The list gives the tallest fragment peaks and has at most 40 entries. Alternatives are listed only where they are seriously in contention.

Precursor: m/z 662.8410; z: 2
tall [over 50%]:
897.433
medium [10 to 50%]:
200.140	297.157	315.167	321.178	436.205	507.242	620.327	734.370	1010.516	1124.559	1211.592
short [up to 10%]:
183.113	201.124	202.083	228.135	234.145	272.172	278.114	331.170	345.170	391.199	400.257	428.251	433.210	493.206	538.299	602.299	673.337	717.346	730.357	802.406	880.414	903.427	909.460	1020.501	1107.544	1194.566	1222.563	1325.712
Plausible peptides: {"LSNIYNIADSSK": "99%"}
Modifications: none | Monoisotopic mass: 1323.6670 Da | Error: +0.3 ppm | Bonds covered: 10 of 11 | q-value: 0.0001 | Species: Saccharomyces cerevisiae | Observed mass: 1323.667 Da | Order not fixed by the main ion series: S11-K12
Peak assignments: 183.113 is b2-H2O; 200.140 is internal NI-CO; 201.124 is b2; 202.083 is internal SN; 228.135 is internal NI; 234.145 is y2; 278.114 is internal YN; 297.157 is b3-H2O; 315.167 is b3; 321.178 is y3; 391.199 is internal NIY; 400.257 is a4; 428.251 is b4; 436.205 is y4; 507.242 is y5; 620.327 is y6; 717.346 is y7-NH3; 734.370 is y7; 880.414 is y8-NH3; 897.433 is y8; 1010.516 is y9; 1107.544 is y10-NH3; 1124.559 is y10; 1194.566 is y11-NH3; 1211.592 is y11

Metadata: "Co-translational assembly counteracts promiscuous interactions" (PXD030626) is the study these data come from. Species of origin: Saccharomyces cerevisiae. The proteins were cleaved with trypsin. The measurements were made on Orbitrap Fusion Lumos. Processing: isotope clusters collapsed and converted to charge 1; other peaks left as measured.